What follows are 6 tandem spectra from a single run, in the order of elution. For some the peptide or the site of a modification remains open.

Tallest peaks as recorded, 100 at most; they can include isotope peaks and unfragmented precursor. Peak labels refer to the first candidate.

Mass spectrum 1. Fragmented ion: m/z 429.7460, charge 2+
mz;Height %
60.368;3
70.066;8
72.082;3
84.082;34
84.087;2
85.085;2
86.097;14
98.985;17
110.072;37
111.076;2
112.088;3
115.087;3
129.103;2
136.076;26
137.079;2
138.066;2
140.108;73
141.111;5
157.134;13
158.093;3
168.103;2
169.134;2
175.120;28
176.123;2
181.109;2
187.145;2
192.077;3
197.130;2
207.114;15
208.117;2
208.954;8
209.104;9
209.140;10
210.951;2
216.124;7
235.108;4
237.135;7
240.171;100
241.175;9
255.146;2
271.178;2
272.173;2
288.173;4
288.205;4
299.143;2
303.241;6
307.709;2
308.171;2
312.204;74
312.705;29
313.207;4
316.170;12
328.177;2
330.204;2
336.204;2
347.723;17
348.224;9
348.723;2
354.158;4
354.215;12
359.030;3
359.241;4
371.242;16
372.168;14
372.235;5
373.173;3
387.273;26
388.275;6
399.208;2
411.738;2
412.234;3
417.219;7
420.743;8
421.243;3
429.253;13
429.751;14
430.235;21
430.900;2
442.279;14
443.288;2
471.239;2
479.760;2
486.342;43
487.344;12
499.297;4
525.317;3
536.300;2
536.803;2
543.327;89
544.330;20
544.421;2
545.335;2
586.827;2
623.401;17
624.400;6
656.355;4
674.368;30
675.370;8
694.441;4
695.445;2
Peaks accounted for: 70.066 imm P; 72.082 imm V; 112.088 imm R-NH3; 157.134 a1; 158.093 y1-NH3; 175.120 y1; 176.123 y1 isotope; 288.173 a2; 299.143 b2-NH3; 316.170 b2; 354.215 y3-NH3; 371.242 y3; 399.208 b3-H2O; 417.219 b3; 420.743 precursor-H2O++; 421.243 precursor-H2O++ isotope; 429.751 precursor++; 442.279 y4; 525.317 y5-H2O; 543.327 y5; 544.330 y5 isotope; 545.335 y5 2nd isotope; 656.355 y6-H2O; 674.368 y6; 675.370 y6 isotope
Ranked matches: {"K(prop)MTAPVR": "80%", "(prop)-KMTAPVR": "10%"}

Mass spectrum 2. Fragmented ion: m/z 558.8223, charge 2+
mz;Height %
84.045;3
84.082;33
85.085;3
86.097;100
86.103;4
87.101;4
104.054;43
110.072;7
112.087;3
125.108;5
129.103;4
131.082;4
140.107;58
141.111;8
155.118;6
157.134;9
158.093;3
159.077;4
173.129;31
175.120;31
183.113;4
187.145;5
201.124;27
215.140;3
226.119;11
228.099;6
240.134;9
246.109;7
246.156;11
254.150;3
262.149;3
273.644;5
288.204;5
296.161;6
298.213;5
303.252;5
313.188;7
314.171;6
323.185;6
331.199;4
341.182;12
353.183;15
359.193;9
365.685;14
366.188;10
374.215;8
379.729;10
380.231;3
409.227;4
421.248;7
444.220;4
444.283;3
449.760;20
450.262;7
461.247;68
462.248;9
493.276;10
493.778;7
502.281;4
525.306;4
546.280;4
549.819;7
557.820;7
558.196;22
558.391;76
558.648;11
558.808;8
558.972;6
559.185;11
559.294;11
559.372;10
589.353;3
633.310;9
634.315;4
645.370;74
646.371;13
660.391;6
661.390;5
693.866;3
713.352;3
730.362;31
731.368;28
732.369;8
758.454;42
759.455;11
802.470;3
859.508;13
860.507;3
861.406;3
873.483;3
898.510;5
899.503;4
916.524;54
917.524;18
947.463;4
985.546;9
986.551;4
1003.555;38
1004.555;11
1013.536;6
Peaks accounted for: 84.045 imm Q-NH3; 86.097 imm L/I; 87.101 imm L/I isotope; 112.087 imm R-NH3; 131.082 int. GT-CO; 158.093 y1-NH3; 159.077 int. GT; 173.129 a2; 175.120 y1; 183.113 b2-H2O; 187.145 int. TL-CO; 201.124 b2; 215.140 int. TL; 228.099 int. SGT-H2O; 240.134 b3-H2O; 246.109 int. SGT; 246.156 y2; 298.213 int. LK(prop); 323.185 y5++; 331.199 a4; 341.182 b4-H2O; 359.193 b4; 374.215 y3; 379.729 y6++; 380.231 y6++ isotope; 421.248 y7-H2O++; 444.220 y4-NH3; 449.760 y8-H2O++; 450.262 y8-H2O++ isotope; 461.247 y4; 462.248 y4 isotope; 493.276 y9-H2O++; 493.778 y9-H2O++ isotope; 502.281 y9++; 549.819 precursor-H2O++; 645.370 y5; 646.371 y5 isotope; 758.454 y6; 759.455 y6 isotope; 859.508 y7; 860.507 y7 isotope; 898.510 y8-H2O; 899.503 y8-NH3; 916.524 y8; 917.524 y8 isotope; 985.546 y9-H2O; 986.551 y9-H2O isotope; 1003.555 y9; 1004.555 y9 isotope
Ranked matches: {"LSGTLK(prop)SQAR": "90%"}
Modifications: propionylation on K6; Explained intensity: 57%

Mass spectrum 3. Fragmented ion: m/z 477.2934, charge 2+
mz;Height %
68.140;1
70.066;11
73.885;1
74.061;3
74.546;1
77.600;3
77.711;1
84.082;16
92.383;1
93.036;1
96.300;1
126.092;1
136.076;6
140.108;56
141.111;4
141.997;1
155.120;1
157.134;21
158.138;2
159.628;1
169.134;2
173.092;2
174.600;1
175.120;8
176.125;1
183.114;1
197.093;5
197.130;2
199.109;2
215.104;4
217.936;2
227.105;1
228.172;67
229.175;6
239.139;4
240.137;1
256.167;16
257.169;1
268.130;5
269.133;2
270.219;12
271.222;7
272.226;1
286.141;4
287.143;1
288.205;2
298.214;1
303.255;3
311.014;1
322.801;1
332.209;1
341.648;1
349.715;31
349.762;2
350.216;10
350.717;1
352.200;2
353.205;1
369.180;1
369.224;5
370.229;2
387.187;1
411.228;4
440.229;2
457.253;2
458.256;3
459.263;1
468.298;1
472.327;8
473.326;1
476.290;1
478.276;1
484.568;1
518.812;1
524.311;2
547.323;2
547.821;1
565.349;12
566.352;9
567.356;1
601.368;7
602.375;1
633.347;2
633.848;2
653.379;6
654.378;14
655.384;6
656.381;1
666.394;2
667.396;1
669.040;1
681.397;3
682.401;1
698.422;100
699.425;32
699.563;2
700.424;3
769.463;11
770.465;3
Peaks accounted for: 70.066 imm P; 157.134 a1; 158.138 a1 isotope; 175.120 y1; 176.125 y1 isotope; 199.109 int. PE-CO; 227.105 int. PE; 228.172 a2; 229.175 a2 isotope; 239.139 b2-NH3; 256.167 b2; 257.169 b2 isotope; 270.219 int. K(prop)L-CO; 288.205 y2; 298.214 int. K(prop)L; 349.715 y5++; 350.216 y5++ isotope; 350.717 y5++ 2nd isotope; 411.228 int. PEK(prop); 472.327 y3; 473.326 y3 isotope; 524.311 int. PEK(prop)L; 601.368 y4; 602.375 y4 isotope; 681.397 y5-NH3; 682.401 y5-NH3 isotope; 698.422 y5; 699.425 y5 isotope; 700.424 y5 2nd isotope; 769.463 y6; 770.465 y6 isotope
Ranked matches: {"K(prop)APEK(prop)LR": "90%"}
Modifications: propionylation on K1 and propionylation on K5; Explained intensity: 62%

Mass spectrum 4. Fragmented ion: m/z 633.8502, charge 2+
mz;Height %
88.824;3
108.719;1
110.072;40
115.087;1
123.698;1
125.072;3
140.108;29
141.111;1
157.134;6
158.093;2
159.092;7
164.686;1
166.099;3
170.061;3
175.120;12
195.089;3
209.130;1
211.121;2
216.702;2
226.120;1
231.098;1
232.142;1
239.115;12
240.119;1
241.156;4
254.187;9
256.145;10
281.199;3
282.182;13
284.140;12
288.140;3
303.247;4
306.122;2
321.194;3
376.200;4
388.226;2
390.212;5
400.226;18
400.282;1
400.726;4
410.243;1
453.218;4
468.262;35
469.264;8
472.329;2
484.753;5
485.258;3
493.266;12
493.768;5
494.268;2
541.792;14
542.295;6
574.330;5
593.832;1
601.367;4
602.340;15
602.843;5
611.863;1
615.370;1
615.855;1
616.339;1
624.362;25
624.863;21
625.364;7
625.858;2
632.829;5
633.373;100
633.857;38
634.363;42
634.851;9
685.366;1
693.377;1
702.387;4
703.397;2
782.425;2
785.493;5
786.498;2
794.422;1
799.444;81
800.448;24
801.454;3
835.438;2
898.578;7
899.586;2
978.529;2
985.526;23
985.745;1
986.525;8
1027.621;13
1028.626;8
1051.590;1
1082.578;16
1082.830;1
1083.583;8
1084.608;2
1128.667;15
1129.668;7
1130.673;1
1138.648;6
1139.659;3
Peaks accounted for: 157.134 a1; 158.093 y1-NH3; 159.092 imm W; 175.120 y1; 226.120 int. PQ; 232.142 y2; 254.187 a2; 256.145 int. PW-CO; 282.182 b2; 284.140 int. PW; 390.212 y4; 400.226 y7++; 400.726 y7++ isotope; 410.243 int. PQK(prop); 468.262 b3; 469.264 b3 isotope; 484.753 y8-NH3++; 485.258 y8-NH3++ isotope; 493.266 y8++; 493.768 y8++ isotope; 494.268 y8++ 2nd isotope; 541.792 y9++; 542.295 y9++ isotope; 574.330 y5; 633.857 precursor++; 634.363 precursor++ isotope; 685.366 y6-NH3; 693.377 b5; 702.387 y6; 703.397 y6 isotope; 782.425 y7-NH3; 799.444 y7; 800.448 y7 isotope; 801.454 y7 2nd isotope; 985.526 y8; 986.525 y8 isotope; 1082.578 y9; 1083.583 y9 isotope
Ranked matches: {"K(prop)PWPQK(prop)GTGR": "90%"}
Modifications: propionylation on K1 and propionylation on K6; Explained intensity: 52%

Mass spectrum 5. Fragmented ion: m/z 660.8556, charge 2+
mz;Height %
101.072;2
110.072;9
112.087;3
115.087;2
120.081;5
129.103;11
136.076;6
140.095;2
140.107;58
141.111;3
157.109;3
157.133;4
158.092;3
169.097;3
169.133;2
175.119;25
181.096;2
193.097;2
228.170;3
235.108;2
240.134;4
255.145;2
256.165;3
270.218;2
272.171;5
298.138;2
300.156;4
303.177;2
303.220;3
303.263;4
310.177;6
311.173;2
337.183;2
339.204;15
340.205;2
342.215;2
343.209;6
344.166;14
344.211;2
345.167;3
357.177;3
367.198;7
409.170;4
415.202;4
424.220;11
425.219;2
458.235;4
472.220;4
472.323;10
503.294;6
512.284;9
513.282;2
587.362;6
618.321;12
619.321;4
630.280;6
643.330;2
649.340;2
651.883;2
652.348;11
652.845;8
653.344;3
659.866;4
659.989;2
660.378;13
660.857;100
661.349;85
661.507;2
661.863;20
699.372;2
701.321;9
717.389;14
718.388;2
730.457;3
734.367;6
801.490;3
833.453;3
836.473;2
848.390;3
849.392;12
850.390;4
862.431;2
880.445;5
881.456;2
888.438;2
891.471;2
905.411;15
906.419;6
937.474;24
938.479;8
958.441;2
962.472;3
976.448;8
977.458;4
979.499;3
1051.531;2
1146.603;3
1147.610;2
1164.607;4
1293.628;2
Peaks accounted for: 112.087 imm R-NH3; 136.076 imm Y; 157.109 y1-H2O; 158.092 y1-NH3; 175.119 y1; 310.177 b4++; 342.215 y2-NH3; 472.323 y3; 587.362 y4; 652.348 precursor-NH3++; 652.845 precursor-NH3++ isotope; 653.344 precursor-NH3++ 2nd isotope; 660.857 precursor++; 734.367 b5; 849.392 b6; 850.390 b6 isotope; 962.472 b7; 1051.531 y7; 1146.603 b8; 1147.610 b8 isotope; 1164.607 y8
Ranked matches: {"RLYWDDLK(prop)R": "90%"}
Modifications: propionylation on K8; Explained intensity: 30%

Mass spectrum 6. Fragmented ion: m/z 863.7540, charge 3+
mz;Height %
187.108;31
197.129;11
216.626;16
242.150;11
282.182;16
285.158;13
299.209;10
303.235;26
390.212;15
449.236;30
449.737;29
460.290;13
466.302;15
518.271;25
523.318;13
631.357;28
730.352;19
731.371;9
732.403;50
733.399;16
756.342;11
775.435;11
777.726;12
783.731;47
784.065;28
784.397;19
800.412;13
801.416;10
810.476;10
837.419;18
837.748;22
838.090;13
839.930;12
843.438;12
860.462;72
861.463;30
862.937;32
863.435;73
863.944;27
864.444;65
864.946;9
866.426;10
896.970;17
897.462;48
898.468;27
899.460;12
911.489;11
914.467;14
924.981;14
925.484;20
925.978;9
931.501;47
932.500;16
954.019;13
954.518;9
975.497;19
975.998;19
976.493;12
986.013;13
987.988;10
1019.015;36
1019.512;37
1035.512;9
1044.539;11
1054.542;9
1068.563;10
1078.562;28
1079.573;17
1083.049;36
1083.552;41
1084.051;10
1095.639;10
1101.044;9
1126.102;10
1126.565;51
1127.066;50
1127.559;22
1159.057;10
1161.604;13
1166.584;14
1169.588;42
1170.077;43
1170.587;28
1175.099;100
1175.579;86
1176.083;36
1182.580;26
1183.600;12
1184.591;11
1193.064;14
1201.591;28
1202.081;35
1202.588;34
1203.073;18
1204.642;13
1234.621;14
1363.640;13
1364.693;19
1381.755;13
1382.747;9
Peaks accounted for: 187.108 b2; 390.212 y3; 518.271 y4; 631.357 y5; 732.403 y6; 843.438 y7-NH3; 860.462 y7; 861.463 y7 isotope; 914.467 y8-NH3; 931.501 y8; 932.500 y8 isotope; 954.019 y15-CH4SO++; 954.518 y15-CH4SO++ isotope; 986.013 y15++; 1078.562 y9; 1079.573 y9 isotope; 1161.604 y10-CH4SO; 1169.588 y19-CH4SO++; 1193.064 y19-NH3++; 1201.591 y19++; 1234.621 b10; 1363.640 b11
Ranked matches: {"SVSDNDIRK(prop)YEM(ox)FAQTLQQSR picked at isotope +1": "90%"}
Modifications: propionylation on K9 and oxidation on M12; Explained intensity: 24%

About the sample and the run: Sample from Homo sapiens. Proteins were digested with trypsin. Which instrument and fragmentation? Q Exactive HF and HCD.